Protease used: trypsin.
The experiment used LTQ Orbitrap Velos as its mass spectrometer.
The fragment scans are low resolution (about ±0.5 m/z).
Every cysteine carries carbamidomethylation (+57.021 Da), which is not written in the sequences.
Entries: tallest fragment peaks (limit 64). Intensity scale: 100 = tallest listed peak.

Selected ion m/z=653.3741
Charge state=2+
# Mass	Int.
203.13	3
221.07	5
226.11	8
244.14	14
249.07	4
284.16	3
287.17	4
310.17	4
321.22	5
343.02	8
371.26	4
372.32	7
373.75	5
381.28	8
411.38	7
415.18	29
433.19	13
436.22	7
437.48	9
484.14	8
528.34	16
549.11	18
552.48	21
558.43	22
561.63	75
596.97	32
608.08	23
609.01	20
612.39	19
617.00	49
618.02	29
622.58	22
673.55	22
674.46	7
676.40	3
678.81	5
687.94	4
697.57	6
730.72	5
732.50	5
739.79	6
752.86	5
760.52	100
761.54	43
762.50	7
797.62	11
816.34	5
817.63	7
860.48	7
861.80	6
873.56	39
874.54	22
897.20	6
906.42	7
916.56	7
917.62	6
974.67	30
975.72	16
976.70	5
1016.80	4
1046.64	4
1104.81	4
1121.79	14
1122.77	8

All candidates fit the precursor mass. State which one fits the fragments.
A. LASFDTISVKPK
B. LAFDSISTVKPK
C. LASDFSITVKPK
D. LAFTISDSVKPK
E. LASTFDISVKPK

Answer: D
Count the b and y ions that match: 6 for A, 6 for B, 6 for C, 12 for D and 6 for E.

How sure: high, 99%
Explained peaks: 244.14 = y2, 372.32 = y3, 558.43 = y5, 673.55 = y6, 760.52 = y7, 873.56 = y8, 437.48 = y8 2+, 974.67 = y9, 1121.79 = y10, 561.63 = y10 2+, 596.97 = y11 2+, 433.19 = b4, 226.11 = y2-H2O, 1104.81 = y10-NH3, 552.48 = y10-H2O 2+, 415.18 = b4-H2O, 528.34 = b5-H2O, 817.63 = b8-H2O, 916.56 = b9-H2O, 674.46 = y6 isotope, 761.54 = y7 isotope, 874.54 = y8 isotope, 975.72 = y9 isotope, 1122.77 = y10 isotope